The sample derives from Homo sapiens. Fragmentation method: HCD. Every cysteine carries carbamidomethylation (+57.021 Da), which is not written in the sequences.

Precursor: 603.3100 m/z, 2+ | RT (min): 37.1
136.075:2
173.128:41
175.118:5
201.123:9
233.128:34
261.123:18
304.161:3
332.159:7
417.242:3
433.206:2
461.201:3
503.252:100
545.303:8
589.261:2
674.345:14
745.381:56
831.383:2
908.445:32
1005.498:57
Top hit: TVPYAEQLER
Estimated probability: 99%
Could also be: none found
Mods: none
Calculated mass: 1204.6088 Da
Intensity explained: 99%
Cleavages seen: 8 of 9
Protein's organism: Homo sapiens
Measured neutral mass: 1204.605 Da
Residues whose order the peaks leave open: T1-V2
Annotated peaks: 175.118 = y1, 304.161 = y2, 417.242 = y3, 545.303 = y4, 674.345 = y5, 745.381 = y6, 908.445 = y7, 1005.498 = y8, 503.252 = y8^2, 201.123 = b2, 173.128 = a2, 233.128 = internal PY-CO, 261.123 = internal PY, 332.159 = internal PYA, 461.201 = internal PYAE, 589.261 = internal PYAEQ, 136.075 = Imm-Y